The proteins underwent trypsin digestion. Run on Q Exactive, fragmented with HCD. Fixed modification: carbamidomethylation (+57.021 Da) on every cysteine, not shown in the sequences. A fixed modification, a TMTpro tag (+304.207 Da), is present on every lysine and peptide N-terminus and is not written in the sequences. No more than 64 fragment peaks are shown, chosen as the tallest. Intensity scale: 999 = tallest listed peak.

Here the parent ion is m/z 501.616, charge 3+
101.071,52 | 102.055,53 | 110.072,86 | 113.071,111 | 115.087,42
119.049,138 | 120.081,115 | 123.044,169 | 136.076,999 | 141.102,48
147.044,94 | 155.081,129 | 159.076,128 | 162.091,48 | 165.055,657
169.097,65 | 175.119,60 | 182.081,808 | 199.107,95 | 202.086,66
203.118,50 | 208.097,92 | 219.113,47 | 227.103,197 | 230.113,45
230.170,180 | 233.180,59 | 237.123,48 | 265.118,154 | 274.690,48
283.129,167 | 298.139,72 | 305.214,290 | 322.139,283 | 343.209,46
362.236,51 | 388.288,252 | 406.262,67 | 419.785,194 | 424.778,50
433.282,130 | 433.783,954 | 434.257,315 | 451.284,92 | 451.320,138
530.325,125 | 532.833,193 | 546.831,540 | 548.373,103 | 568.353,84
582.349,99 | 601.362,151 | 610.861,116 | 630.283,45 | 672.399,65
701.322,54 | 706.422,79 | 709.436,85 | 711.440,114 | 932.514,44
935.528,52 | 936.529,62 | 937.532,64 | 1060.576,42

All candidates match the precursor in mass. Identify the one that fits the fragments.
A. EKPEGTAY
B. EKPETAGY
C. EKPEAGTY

The answer is C, EKPEAGTY.

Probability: 99%
Peak annotations: 182.08: y1, 283.13: y2, 434.26: b1, 433.78: b2(2+), 546.83: b4(2+), 582.35: b5(2+), 610.86: b6(2+), 265.12: y2-18, 322.14: y3-18, 424.78: b2-18(2+), 406.26: a1, 159.08: int. GT, 199.11: int. PE-28, 227.10: int. PE, 230.11: int. AGT, 298.14: int. PEA, 102.06: immonium E, 136.08: immonium Y, 305.21: tag ion